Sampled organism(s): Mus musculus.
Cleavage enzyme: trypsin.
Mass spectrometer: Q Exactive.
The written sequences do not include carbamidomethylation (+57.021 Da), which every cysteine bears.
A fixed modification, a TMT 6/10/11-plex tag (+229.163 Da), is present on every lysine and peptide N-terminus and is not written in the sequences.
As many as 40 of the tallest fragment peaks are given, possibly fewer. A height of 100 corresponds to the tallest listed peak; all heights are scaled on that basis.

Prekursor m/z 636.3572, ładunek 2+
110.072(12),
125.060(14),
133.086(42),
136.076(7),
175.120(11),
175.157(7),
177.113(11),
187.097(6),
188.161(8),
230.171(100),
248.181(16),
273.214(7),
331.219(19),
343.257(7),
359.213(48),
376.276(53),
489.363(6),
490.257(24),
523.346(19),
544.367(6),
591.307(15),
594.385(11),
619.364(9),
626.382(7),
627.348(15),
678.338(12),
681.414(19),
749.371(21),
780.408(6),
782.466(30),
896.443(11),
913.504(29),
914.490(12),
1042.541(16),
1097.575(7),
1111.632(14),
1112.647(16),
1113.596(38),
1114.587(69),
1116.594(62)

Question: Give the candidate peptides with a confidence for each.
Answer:
1. EMTSAFK, almost certain

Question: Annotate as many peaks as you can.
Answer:
- 376.276: y1
- 523.346: y2
- 594.385: y3
- 681.414: y4
- 782.466: y5
- 913.504: y6
- 359.213: b1
- 490.257: b2
- 591.307: b3
- 678.338: b4
- 749.371: b5
- 896.443: b6
- 331.219: a1
- 627.348: parent-18^2
- 230.171: cleaved tag

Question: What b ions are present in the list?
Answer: b1, b2, b3, b4, b5 and b6.